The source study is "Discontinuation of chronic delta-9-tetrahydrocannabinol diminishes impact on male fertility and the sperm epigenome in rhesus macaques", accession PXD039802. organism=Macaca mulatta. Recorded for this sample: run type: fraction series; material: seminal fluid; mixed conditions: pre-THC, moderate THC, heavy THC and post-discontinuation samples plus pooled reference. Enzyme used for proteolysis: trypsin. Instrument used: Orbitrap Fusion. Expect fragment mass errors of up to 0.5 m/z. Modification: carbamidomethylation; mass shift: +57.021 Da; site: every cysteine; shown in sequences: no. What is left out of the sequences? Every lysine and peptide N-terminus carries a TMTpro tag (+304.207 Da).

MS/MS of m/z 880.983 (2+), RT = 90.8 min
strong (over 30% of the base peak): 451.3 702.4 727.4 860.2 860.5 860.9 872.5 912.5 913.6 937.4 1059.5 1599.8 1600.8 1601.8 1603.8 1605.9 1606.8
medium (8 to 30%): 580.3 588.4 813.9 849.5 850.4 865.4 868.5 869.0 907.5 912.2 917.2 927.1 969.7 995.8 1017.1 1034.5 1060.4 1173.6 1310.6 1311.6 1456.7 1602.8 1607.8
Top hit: PWNFGQFEK, probability 99%
PTMs: only the fixed ones
Elemental formula: C72[13C]14H123N15[15N]4O20
Share of listed intensity explained: 28%
Bond coverage: 6 of 8
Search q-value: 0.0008
Neutral mass: 1759.951 Da
Peaks accounted for: y1 (451.3), y2 (580.3), b2 (588.4), b3 (702.4), y3 (727.4), b4 (849.5), y5 (912.5), b6 (1034.5), y6 (1059.5), y6 M+1 (1060.4), y7 (1173.6), b8 (1310.6), b8 M+1 (1311.6)